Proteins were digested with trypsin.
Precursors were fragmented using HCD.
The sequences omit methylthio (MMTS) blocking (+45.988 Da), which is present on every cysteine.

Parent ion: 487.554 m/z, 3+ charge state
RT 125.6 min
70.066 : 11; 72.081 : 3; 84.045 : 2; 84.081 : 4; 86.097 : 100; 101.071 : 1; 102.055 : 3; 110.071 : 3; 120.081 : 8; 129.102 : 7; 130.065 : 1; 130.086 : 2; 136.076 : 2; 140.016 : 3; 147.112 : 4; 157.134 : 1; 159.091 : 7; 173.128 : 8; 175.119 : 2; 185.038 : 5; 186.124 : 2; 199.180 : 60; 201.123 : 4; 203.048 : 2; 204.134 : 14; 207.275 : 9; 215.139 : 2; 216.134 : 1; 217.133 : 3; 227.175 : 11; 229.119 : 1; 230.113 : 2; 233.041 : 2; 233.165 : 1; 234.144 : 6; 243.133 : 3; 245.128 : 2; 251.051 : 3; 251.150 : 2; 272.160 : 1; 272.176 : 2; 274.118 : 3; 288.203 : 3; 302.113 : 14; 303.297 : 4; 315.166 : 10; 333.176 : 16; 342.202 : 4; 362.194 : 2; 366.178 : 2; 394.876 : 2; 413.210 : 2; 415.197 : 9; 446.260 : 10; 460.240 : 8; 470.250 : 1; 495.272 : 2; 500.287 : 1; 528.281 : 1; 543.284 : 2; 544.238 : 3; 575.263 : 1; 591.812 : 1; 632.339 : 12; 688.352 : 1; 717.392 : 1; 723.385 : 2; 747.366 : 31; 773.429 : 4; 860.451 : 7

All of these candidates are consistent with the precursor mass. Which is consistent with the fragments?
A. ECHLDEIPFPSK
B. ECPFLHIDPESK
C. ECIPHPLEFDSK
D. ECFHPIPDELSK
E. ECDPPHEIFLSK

B, that is, ECPFLHIDPESK.

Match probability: 90%
Fragment assignments:
* 70.066 = immonium P
* 84.045 = immonium E-H2O
* 84.081 = immonium K-NH3
* 86.097 = immonium L/I
* 102.055 = a(1)+
* 110.071 = immonium H
* 120.081 = immonium F
* 129.102 = y(1)-H2O+
* 130.086 = y(1)-NH3+
* 147.112 = y(1)+
* 216.134 = y(2)-H2O+
* 234.144 = y(2)+
* 251.051 = a(2)+
* 366.178 = HID internal
* 394.876 = y(10)+++
* 413.210 = y(7)++
* 460.240 = y(4)+
* 495.272 = PFLH internal
* 543.284 = y(9)++
* 575.263 = y(5)+
* 591.812 = y(10)++
* 688.352 = y(6)+
* 723.385 = PFLHID internal
Apparently also in the isolation window: LLDWIEGK (2+), giving y(2)+ 204.134, b(2)+ 227.175, y(3)+ 333.176, b(3)+ 342.202, y(4)+ 446.260, b(4)+ 528.281, y(5)+ 632.339, y(6)+ 747.366, y(7)+ 860.451